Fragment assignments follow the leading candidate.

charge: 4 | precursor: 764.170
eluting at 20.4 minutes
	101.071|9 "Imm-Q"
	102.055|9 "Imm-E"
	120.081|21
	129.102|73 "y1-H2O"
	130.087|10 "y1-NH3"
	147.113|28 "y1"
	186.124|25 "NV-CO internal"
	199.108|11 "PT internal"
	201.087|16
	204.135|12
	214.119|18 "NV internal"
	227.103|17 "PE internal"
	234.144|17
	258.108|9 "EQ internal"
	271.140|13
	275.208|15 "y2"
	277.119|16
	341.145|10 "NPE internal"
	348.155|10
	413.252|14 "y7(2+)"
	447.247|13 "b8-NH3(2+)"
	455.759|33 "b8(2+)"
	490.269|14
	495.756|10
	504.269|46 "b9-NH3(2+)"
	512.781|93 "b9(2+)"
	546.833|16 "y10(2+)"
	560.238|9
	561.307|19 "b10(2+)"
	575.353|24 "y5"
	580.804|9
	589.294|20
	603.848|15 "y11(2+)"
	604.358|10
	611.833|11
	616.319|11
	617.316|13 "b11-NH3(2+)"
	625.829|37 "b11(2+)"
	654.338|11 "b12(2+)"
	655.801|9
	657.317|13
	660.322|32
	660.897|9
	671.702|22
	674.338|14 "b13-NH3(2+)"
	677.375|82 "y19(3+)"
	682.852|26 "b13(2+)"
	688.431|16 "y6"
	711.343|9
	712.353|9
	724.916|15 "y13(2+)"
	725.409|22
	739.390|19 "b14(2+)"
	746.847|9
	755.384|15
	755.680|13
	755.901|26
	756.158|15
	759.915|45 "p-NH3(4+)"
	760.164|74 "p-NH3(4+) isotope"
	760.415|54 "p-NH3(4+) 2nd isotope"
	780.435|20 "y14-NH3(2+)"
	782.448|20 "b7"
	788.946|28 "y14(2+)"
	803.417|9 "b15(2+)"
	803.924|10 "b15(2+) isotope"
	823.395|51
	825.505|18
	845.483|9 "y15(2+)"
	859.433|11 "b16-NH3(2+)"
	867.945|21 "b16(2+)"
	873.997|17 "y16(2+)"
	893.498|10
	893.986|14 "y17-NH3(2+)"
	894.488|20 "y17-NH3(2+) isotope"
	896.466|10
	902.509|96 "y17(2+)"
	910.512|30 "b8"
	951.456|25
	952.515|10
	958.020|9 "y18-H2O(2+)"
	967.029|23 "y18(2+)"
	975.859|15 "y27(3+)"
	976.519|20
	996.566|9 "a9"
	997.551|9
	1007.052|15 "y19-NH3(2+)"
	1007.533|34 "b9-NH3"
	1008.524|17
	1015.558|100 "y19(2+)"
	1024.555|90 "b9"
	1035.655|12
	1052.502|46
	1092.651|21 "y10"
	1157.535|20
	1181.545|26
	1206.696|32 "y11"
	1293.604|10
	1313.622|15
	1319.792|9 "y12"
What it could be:
* KAVRPTEQNPEGGIQEINGPIHISNVKK [confident]
Modified residues: none | Calculated mass: 3052.6418 Da | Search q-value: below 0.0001 | Precursor neutral mass: 3052.651 Da

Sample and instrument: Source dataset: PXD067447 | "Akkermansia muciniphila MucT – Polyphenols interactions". The biological source of the sample is Akkermansia muciniphila ATCC BAA-835. The sample: strain: MucT (ATCC BAA-835); material: cells; medium: basal medium; treatment: vehicle control; time: 21 h. The proteins had been digested by trypsin. Fragmentation was carried out by HCD, with Orbitrap Exploris 480 as the instrument.